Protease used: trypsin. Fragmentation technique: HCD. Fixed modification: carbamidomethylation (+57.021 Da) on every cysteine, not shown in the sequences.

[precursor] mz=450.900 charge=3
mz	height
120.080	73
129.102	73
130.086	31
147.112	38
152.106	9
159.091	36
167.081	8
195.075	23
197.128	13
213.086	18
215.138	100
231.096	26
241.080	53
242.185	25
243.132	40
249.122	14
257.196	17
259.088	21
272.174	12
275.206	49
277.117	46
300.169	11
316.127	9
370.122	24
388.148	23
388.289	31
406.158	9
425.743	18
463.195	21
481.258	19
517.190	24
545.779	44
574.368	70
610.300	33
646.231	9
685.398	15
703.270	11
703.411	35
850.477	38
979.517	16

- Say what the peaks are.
  immonium F at 120.080, y1-H2O at 129.102, y1-NH3 at 130.086, y1 at 147.112, immonium W at 159.091, a2 at 215.138, LK internal at 242.185, b2 at 243.132, EF-CO internal at 249.122, y2-H2O at 257.196, WL-CO internal at 272.174, y2 at 275.206, EF internal at 277.117, WL internal at 300.169, EW internal at 316.127, EEF-H2O internal at 388.148, y3 at 388.289, EEF internal at 406.158, y6^2 at 425.743, FEW internal at 463.195, y7-H2O^2 at 481.258, y8-H2O^2 at 545.779, y4 at 574.368, y9-H2O^2 at 610.300, y5-H2O at 685.398, y5 at 703.411, y6 at 850.477, y7 at 979.517

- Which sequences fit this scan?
  1. LEEEFEWLKK (prob. 99%)

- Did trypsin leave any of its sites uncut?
  Cleavage did not occur after K9; the total is 1.

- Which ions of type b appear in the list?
  b2.